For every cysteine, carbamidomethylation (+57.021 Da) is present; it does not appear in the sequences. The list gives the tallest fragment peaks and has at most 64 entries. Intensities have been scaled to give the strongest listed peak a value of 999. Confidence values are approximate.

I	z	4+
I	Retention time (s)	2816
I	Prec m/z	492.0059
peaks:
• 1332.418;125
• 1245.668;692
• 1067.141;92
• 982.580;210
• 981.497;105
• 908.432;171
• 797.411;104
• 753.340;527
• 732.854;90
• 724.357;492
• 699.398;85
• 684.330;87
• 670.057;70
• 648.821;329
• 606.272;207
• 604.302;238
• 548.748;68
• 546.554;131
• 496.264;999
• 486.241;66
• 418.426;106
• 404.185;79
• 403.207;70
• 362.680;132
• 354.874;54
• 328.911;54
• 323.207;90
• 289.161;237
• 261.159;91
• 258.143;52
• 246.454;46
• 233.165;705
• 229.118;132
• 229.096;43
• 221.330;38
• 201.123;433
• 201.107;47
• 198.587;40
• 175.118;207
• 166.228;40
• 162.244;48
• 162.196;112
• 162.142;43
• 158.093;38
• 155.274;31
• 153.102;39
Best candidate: FILGKNPSEAPSPMPSHR
Chance of being right: 90%
Modifications: none | Matched intensity: 36% | Bonds covered: 5 of 17 | Order taken from the database: F1-I2, L3-A10, P11-S12, P13-M14, P15-H17
Labelled peaks:
175.12,y1
496.26,y4
724.36,y6
362.68,y6^2
908.43,y8
261.16,b2
158.09,y1-NH3
233.17,a2

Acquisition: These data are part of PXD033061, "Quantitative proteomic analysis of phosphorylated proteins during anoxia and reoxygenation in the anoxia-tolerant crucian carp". organism=Carassius carassius. Sample details: material: brain; extract: phosphopeptides (TiO2 enrichment). Enzyme: trypsin. Acquired on Q Exactive.